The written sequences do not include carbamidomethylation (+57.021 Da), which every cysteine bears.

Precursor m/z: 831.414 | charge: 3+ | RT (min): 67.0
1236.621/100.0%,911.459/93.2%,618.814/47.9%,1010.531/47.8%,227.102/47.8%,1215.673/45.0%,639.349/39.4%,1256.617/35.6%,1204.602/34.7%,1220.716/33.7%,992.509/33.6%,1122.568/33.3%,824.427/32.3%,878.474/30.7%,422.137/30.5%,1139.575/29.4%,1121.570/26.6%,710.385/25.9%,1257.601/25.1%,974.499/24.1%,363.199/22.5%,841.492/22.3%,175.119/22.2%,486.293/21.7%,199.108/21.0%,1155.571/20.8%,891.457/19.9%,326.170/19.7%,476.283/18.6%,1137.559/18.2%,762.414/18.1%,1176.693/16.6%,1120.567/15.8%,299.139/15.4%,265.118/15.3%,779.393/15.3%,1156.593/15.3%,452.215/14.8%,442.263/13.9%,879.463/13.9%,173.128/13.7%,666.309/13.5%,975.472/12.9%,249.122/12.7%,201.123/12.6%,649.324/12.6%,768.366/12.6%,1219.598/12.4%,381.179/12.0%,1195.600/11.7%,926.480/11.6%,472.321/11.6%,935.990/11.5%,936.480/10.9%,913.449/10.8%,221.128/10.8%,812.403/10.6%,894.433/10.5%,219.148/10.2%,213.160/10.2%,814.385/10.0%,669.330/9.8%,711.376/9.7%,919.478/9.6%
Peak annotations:
y1	175.119
y3	363.199
y4	476.283
y5	639.349
y6	710.385
y7	824.427
y8	911.459
y9	1010.531
y10	1139.575
y11	1236.621
y11++	618.814
b6	649.324
b7	762.414
b8	891.457
b9	992.509
b10	1155.571
b11	1256.617
y8-NH3	894.433
y11-NH3	1219.598
y16-H2O++	913.449
b4-H2O	381.179
b9-H2O	974.499
b10-H2O	1137.559
TP internal	199.108
EP internal	227.102
TY internal	265.118
PEV internal	326.170
Sequence: ATEPHLLETYTPEVSNAYITSR (99%)
Molecular formula: C110H170N28O38; Explained intensity: 56%; Bond coverage: 15 of 21; Protein match: Importin N-terminal domain-containing protein (100122978, A0A7M7M790); Position in protein: 400-421; Protein's organism: Nasonia vitripennis; Precursor neutral mass: 2491.220 Da; Residues whose order the peaks leave open: A1-L6, T20-S21
Likely co-fragmented peptide: EYM[+15.9949]VNNLIDVASM[+15.9949]K, charge 2, m/z 829.89; its peaks: y4 452.215, y6 666.309, y7 779.393, y10 1120.567

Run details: The sample is from Nasonia vitripennis. The protease here was trypsin. Instrument used: Q Exactive HF.